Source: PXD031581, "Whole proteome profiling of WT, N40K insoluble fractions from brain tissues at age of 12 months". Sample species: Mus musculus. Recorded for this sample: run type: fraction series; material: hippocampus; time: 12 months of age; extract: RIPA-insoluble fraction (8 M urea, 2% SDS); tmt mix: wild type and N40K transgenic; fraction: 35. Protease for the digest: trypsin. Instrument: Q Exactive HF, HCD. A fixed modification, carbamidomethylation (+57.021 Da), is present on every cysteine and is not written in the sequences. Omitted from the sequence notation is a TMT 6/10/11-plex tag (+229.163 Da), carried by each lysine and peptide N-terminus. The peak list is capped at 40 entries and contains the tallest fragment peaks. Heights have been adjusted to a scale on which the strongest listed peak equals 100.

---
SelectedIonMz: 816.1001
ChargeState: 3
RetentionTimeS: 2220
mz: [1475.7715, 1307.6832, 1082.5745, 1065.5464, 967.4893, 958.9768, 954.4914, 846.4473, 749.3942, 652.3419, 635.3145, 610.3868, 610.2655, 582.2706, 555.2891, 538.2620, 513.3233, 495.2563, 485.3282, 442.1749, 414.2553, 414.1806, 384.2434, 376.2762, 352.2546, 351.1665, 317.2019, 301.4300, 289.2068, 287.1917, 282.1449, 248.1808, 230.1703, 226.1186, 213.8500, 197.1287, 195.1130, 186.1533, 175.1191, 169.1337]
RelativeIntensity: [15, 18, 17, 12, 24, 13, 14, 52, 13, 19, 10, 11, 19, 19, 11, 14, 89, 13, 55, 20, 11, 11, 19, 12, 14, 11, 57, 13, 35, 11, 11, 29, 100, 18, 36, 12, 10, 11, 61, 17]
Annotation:
* 175.1191 = y1 +R
* 555.2891 = y5
* 652.3419 = y6 +P
* 749.3942 = y7 +P
* 846.4473 = y8 +P
* 967.4893 = y18(2+)
* 1065.5464 = y20(2+) +PV
* 317.2019 = b1 +S
* 414.2553 = b2 +P
* 513.3233 = b3 +V
* 954.4914 = b7
* 538.2620 = y5-NH3
* 635.3145 = y6-NH3
* 1082.5745 = y10-NH3
* 1307.6832 = y12-NH3
* 1475.7715 = y14-NH3
* 958.9768 = y18-NH3(2+)
* 289.2068 = a1
* 485.3282 = a3
* 169.1337 = internal-PV-CO
* 195.1130 = internal-PP
* 197.1287 = internal-PV
* 226.1186 = internal-PQ
* 282.1449 = internal-PPS
* 442.1749 = internal-PPSC
* 610.2655 = internal-PPSCPA
* 230.1703 = tag ion
Putative peptide: SPVPPSCPAPQPRPPPPPGER
Confidence: 99%
Molecular formula: C106[13C]4H173N30[15N]O30S | Bond coverage: 9 of 20 | Source protein: TANK-binding kinase 1-binding protein 1 (Tbkbp1, A2A9T0) | Measured neutral mass: 2445.278 Da | Order not fixed by the main ion series: P4-C7, P8-R13, P17-E20